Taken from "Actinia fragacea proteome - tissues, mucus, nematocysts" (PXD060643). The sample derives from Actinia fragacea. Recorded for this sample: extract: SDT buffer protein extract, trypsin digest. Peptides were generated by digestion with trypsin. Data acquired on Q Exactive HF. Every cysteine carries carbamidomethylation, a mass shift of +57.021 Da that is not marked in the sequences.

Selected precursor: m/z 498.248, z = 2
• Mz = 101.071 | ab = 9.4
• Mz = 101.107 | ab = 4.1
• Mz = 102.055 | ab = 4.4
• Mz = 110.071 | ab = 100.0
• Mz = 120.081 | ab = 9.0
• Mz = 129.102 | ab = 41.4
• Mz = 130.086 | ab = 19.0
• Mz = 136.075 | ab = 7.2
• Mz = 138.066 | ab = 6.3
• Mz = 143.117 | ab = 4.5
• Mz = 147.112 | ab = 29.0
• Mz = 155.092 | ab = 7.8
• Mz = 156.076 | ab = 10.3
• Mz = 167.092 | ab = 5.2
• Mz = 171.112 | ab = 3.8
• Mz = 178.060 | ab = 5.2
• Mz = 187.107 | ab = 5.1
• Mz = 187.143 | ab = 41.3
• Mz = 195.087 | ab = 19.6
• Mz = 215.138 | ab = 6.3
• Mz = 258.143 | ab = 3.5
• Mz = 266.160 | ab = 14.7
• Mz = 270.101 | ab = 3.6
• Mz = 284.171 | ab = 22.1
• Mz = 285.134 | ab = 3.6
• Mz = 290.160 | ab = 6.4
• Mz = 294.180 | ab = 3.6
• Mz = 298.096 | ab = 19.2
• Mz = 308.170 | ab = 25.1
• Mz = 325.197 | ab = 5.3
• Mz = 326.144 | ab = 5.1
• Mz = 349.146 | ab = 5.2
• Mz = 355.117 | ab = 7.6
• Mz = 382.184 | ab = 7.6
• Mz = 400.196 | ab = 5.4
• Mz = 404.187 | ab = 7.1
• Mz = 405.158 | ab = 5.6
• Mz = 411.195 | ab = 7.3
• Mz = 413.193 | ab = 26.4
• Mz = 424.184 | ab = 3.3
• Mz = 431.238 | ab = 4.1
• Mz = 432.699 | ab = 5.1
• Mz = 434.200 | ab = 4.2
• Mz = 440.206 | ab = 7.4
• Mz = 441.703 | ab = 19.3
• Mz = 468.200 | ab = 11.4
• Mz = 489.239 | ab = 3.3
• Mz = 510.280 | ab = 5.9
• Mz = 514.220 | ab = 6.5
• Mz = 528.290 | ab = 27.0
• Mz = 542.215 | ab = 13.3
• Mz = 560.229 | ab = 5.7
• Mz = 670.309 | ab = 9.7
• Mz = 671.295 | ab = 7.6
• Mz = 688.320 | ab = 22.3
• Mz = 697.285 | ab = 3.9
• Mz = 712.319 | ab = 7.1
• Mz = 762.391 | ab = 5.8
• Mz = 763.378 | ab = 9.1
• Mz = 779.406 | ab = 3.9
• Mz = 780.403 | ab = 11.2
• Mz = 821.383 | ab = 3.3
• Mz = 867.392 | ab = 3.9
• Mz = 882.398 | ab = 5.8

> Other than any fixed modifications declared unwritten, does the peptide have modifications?
No, nothing to report.

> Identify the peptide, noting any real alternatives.
1. LGHCPFHK	secure, 99%

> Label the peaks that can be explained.
immonium K 101.107, immonium H 110.071, immonium F 120.081, y1-H2O 129.102, y1-NH3 130.086, a2 143.117, y1 147.112, internal-GH-CO 167.092, b2 171.112, internal-GH 195.087, y2-H2O 266.160, internal-HC-CO 270.101, y2 284.171, internal-FH 285.134, b3-H2O 290.160, internal-HC 298.096, b3 308.170, internal-GHC 355.117, internal-PFH 382.184, internal-CPF 405.158, y6^2 413.193, y3 431.238, a4 440.206, y7^2 441.703, b4 468.200, precursor-H2O^2 489.239, y4-H2O 510.280, y4 528.290, internal-HCPF 542.215, y5-NH3 671.295, y5 688.320, b6 712.319, y7 882.398

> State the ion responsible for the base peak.
m/z 110.071: immonium H, the immonium ion of histidine.

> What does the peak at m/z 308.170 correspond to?
The m/z 308.170 peak is b3, meaning the first 3 residues (LGH), charge 1+.

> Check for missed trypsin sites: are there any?
The peptide contains none.

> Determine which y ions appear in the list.
y1, y2, y3, y4, y5, y6 and y7.